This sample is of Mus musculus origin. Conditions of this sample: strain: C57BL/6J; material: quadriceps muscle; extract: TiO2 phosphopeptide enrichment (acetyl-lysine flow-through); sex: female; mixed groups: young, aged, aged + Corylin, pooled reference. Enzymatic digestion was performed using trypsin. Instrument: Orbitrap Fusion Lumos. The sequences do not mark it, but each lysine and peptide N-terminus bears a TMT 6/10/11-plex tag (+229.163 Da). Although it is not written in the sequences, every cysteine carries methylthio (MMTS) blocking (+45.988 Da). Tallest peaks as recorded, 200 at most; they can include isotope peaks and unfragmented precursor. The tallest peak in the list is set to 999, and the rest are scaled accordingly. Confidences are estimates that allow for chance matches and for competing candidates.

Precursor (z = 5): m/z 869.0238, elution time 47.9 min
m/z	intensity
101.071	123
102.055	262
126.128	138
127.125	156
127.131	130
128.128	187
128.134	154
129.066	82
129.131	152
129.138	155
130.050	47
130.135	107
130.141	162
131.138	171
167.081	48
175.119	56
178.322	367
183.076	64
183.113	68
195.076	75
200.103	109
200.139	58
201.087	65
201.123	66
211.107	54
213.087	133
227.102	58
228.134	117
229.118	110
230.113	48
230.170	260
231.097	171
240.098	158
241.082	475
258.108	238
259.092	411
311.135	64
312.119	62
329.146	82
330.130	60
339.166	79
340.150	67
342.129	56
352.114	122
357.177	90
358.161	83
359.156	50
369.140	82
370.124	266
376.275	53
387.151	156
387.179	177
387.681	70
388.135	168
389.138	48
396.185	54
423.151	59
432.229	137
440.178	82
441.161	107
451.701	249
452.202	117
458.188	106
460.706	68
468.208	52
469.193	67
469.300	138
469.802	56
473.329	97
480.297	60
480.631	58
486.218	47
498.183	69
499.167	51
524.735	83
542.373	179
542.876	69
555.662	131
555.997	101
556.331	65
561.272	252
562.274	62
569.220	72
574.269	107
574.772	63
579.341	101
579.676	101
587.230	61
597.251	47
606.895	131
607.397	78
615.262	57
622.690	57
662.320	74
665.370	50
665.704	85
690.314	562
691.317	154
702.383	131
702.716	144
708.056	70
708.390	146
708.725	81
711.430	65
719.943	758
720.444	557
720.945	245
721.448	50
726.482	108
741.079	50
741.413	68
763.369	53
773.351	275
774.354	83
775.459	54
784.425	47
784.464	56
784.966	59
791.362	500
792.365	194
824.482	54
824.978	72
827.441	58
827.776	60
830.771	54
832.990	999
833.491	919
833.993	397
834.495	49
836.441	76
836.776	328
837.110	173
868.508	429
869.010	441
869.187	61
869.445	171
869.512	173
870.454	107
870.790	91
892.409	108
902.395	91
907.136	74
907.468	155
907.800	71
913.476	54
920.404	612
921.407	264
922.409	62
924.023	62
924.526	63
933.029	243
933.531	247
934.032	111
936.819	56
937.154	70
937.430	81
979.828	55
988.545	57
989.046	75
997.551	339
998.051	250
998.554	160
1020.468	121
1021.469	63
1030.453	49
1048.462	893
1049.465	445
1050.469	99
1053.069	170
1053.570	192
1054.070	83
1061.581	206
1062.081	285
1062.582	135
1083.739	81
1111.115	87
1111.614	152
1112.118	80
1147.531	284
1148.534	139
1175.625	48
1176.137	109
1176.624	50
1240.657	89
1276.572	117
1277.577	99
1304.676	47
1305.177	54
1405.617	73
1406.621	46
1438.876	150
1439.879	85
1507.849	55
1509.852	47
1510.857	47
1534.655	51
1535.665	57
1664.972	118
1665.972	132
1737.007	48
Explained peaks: 101.071 [Imm-Q]; 102.055 [Imm-E]; 126.128 [tag reporter]; 127.125 [tag reporter]; 127.131 [tag reporter]; 128.128 [tag reporter]; 128.134 [tag reporter]; 129.131 [tag reporter]; 129.138 [tag reporter]; 130.135 [tag reporter]; 130.141 [tag reporter]; 131.138 [tag reporter]; 183.076 [int. EA-H2O]; 200.103 [int. AQ]; 200.139 [int. QV-CO]; 201.087 [int. EA]; 201.123 [int. VE-CO]; 211.107 [int. VE-H2O]; 213.087 [int. ET-H2O]; 227.102 [int. PE]; 228.134 [int. QV]; 229.118 [int. VE]; 230.113 [int. EQ-CO]; 230.170 [cleaved tag]; 231.097 [int. ET]; 240.098 [int. EQ-H2O]; 241.082 [int. EE-H2O]; 258.108 [int. EQ]; 259.092 [int. EE]; 311.135 [int. EAQ-H2O]; 312.119 [int. EEA-H2O]; 329.146 [int. EAQ]; 330.130 [int. EEA]; 339.166 [int. EQV-H2O]; 340.150 [int. VEE-H2O]; 357.177 [int. EQV]; 358.161 [int. VEE]; 359.156 [int. TEQ]; 369.140 [int. QEE-H2O]; 370.124 [int. EEE-H2O]; 376.275 [y1]; 387.151 [int. QEE]; 388.135 [int. EEE]; 389.138 [int. EEE 13C]; 432.229 [b2]; 458.188 [int. EEAQ]; 473.329 [y2]; 480.297 [y8(3+)]; 480.631 [y8(3+) 13C]; 486.218 [int. EQVE]; 542.373 [y5(2+)]; 542.876 [y5(2+) 13C]; 555.662 [y10(3+)]; 555.997 [y10(3+) 13C]; 556.331 [y10(3+) 13C2]; 561.272 [b3]; 562.274 [b3 13C]; 579.341 [y11(3+)]; 579.676 [y11(3+) 13C]; 606.895 [y6(2+)]; 607.397 [y6(2+) 13C]; 662.320 [a4]; 665.370 [y13(3+)]; 665.704 [y13(3+) 13C]; 690.314 [b4]; 691.317 [b4 13C]; 708.056 [y14(3+)]; 708.390 [y14(3+) 13C]; 708.725 [y14(3+) 13C2]; 711.430 [y8-NH3(2+)]; 719.943 [y8(2+)]; 720.444 [y8(2+) 13C]; 720.945 [y8(2+) 13C2]; 721.448 [y8(2+) 13C3]; 726.482 [y4]; 741.079 [y15(3+)]; 741.413 [y15(3+) 13C]; 763.369 [a5]; 773.351 [b5-H2O]; 774.354 [b5-H2O 13C]; 775.459 [y9-H2O(2+)]; 784.464 [y9(2+)]; 784.966 [y9(2+) 13C]; 791.362 [b5]; 792.365 [b5 13C]; 824.482 [y10-NH3(2+)]; 824.978 [y10-NH3(2+) 13C]; 832.990 [y10(2+)]; 833.491 [y10(2+) 13C]; 833.993 [y10(2+) 13C2]; 834.495 [y10(2+) 13C3]; 892.409 [a6]; 902.395 [b6-H2O]; 920.404 [b6]; 921.407 [b6 13C]; 922.409 [b6 13C2]; 924.023 [y12-H2O(2+)]; 924.526 [y12-H2O(2+) 13C]; 933.029 [y12(2+)]; 933.531 [y12(2+) 13C]; 934.032 [y12(2+) 13C2]; 988.545 [y13-H2O(2+)]; 989.046 [y13-H2O(2+) 13C]; 997.551 [y13(2+)]; 998.051 [y13(2+) 13C]; 998.554 [y13(2+) 13C2]; 1020.468 [a7]; 1021.469 [a7 13C]; 1030.453 [b7-H2O]; 1048.462 [b7]; 1049.465 [b7 13C]; 1050.469 [b7 13C2]; 1053.069 [y14-NH3(2+)]; 1053.570 [y14-NH3(2+) 13C]; 1054.070 [y14-NH3(2+) 13C2]; 1061.581 [y14(2+)]; 1062.081 [y14(2+) 13C]; 1062.582 [y14(2+) 13C2]; 1083.739 [y5]; 1111.115 [y15(2+)]; 1111.614 [y15(2+) 13C]; 1112.118 [y15(2+) 13C2]; 1147.531 [b8]; 1148.534 [b8 13C]; 1175.625 [y16(2+)]; 1176.137 [y16(2+) 13C]; 1276.572 [b9]; 1277.577 [b9 13C]; 1304.676 [y18(2+)]; 1305.177 [y18(2+) 13C]; 1405.617 [b10]; 1406.621 [b10 13C]; 1438.876 [y8]; 1439.879 [y8 13C]; 1534.655 [b11]; 1535.665 [b11 13C]; 1664.972 [y10]; 1665.972 [y10 13C]
Rank 1: SDEETEQVEEEAQEEEVQEEAPEPEEKPRPK, 99%
Modified residues: only the fixed ones
Error: -2.0 ppm
Backbone bonds with an ion: 25 of 30
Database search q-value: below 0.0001
Protein match: Isoform B3e17 of Troponin T, fast skeletal muscle (Tnnt3, Q9QZ47-10)
Location: 2-32
Taxon: Mus musculus
Measured neutral mass: 4340.083 Da
Order not fixed by the main ion series: S1-D2, A12-Q13, P24-E25, P28-R29